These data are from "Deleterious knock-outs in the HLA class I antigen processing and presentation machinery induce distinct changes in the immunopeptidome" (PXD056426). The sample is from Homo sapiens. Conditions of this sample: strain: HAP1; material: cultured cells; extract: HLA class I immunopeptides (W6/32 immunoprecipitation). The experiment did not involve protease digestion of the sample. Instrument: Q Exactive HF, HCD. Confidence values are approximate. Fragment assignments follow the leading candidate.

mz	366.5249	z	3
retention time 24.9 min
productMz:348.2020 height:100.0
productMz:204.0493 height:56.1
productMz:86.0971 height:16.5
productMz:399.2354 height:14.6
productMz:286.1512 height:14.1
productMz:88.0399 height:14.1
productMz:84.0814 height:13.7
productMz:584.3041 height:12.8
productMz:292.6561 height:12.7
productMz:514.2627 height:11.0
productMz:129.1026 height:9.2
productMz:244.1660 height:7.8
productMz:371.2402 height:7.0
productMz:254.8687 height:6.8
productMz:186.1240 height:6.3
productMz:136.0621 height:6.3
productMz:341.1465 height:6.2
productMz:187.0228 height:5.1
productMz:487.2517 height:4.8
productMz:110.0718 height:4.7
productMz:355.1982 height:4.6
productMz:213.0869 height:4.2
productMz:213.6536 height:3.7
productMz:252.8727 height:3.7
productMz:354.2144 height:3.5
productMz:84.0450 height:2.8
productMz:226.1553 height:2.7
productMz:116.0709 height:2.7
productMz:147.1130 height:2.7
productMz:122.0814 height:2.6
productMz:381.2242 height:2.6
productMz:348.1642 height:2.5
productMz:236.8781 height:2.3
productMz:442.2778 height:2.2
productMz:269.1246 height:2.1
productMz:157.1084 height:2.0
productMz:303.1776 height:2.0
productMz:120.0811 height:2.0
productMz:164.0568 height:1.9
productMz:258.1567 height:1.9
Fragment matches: 147.11 is y_1; 244.17 is y_2; 487.25 is y_4; 584.30 is y_5; 292.66 is y_5^2; 286.15 is b_2; 399.24 is b_3; 514.26 is b_4; 129.10 is y_1-18; 226.16 is y_2-18; 354.21 is y_3-18; 355.20 is y_3-17; 269.12 is b_2-17; 381.22 is b_3-18; 258.16 is a_2; 371.24 is a_3; 341.15 is PDQ internal; 84.05 is imm(E-18); 84.08 is imm(K-17); 86.10 is imm(L/I); 88.04 is imm(D)
Top hit: REIDPDQPK (very high)
Modified residues: none
Monoisotopic mass: 1096.5513 Da
Precursor mass error: +1.4 ppm
Explained intensity: 44%
Source protein: Integrator complex subunit 6-like (INTS6L, Q5JSJ4)
Neutral mass: 1096.553 Da
Residues whose order the peaks leave open: R1-E2, D6-Q7